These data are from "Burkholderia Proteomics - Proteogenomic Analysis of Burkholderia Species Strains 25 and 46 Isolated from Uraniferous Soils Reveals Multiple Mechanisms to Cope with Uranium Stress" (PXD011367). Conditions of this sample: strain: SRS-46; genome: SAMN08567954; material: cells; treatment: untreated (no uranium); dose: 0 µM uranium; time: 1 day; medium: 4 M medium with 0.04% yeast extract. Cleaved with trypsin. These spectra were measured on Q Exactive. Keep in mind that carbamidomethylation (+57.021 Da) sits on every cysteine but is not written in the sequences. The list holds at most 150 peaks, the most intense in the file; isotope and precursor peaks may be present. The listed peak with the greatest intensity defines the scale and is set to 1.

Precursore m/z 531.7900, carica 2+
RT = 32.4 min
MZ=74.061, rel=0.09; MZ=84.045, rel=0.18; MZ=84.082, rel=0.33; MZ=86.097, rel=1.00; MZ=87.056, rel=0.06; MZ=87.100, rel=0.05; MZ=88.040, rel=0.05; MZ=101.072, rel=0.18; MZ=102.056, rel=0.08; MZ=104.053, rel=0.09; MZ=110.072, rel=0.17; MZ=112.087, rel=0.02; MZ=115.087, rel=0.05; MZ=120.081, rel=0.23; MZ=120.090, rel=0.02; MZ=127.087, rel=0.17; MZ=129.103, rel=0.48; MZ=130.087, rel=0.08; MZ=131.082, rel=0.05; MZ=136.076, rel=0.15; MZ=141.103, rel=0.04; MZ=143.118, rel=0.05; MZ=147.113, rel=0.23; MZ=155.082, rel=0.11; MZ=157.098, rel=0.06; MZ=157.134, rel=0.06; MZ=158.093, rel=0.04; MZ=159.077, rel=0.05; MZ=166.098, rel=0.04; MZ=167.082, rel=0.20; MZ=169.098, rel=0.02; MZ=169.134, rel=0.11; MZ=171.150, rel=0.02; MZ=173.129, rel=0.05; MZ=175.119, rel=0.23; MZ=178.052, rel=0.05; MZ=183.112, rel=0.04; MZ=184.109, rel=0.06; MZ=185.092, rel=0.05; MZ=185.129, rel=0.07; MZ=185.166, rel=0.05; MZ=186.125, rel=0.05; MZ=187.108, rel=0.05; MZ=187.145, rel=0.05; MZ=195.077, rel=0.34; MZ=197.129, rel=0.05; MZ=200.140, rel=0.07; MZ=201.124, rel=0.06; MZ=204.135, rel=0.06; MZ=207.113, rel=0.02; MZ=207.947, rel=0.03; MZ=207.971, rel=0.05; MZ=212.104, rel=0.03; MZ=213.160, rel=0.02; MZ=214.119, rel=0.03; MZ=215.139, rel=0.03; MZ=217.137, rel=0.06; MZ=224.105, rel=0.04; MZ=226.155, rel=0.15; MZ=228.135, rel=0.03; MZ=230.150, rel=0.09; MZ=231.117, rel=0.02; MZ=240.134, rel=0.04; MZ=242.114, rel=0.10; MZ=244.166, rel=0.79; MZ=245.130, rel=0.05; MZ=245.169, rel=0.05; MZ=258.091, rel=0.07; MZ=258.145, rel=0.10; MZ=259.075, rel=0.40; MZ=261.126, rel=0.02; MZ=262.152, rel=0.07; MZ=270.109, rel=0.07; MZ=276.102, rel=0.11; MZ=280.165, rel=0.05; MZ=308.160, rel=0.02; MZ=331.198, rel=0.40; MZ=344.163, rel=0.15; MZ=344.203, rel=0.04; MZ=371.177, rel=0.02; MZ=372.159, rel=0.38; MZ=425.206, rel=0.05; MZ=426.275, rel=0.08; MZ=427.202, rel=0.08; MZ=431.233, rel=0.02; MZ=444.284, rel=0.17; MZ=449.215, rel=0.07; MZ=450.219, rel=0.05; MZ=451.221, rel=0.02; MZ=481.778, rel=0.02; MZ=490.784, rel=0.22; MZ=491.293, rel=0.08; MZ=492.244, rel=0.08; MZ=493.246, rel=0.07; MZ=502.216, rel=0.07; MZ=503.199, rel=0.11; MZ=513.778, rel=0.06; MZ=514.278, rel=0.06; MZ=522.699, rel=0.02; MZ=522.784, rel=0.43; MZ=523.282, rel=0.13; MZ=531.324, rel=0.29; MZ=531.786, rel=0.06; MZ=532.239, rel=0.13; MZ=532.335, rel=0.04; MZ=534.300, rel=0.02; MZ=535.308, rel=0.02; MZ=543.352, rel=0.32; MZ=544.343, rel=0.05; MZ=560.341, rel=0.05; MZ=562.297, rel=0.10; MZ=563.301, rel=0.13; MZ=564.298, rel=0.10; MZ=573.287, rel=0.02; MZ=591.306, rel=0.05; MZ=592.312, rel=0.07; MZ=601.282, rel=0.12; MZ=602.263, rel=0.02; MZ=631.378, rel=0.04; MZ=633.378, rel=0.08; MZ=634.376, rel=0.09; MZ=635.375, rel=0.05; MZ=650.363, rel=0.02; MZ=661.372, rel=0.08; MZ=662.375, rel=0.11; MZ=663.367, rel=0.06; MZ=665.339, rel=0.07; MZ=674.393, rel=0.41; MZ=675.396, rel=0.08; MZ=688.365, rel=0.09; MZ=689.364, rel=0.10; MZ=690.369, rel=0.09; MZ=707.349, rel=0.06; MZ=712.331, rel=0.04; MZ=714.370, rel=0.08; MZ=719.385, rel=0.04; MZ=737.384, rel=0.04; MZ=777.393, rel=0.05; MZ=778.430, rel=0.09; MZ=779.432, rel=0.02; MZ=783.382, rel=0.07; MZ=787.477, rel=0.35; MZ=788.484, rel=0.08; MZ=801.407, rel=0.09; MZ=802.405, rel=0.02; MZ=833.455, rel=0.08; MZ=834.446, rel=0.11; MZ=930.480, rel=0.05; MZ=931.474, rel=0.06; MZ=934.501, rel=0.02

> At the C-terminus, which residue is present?
Lysine, written K.

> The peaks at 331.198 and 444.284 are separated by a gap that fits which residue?
Here the gap is 113.086, a match for leucine or isoleucine (L/I) with its residue mass of 113.084.

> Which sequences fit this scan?
  QM[Oxidation]IMVLSPK | 0.99

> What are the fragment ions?
84.045 imm. Q-NH3, 84.082 imm. K-NH3, 86.097 imm. L/I, 87.100 imm. L/I M+1, 101.072 a1, 104.053 imm. M, 129.103 y1-H2O, 130.087 y1-NH3, 147.113 y1, 157.098 SP-CO internal, 167.082 SP-H2O internal, 173.129 LS-CO internal, 183.112 LS-H2O internal, 185.092 SP internal, 185.166 VL-CO internal, 201.124 LS internal, 212.104 b2-CH4SO, 213.160 VL internal, 226.155 y2-H2O, 231.117 MV internal, 244.166 y2, 245.169 y2 M+1, 258.091 b2-H2O, 259.075 b2-NH3, 261.126 M[Oxidation]I internal, 276.102 b2, 331.198 y3, 344.203 IMV internal, 371.177 b3-H2O, 372.159 b3-NH3, 426.275 y4-H2O, 431.233 MVLS internal, 444.284 y4, 502.216 b4-H2O, 503.199 b4-NH3, 522.784 parent-H2O 2+, 523.282 parent-H2O 2+ M+1, 531.786 parent 2+, 543.352 y5, 601.282 b5-H2O, 674.393 y6, 675.396 y6 M+1, 714.370 b6-H2O, 787.477 y7, 788.484 y7 M+1, 801.407 b7-H2O, 802.405 b7-H2O M+1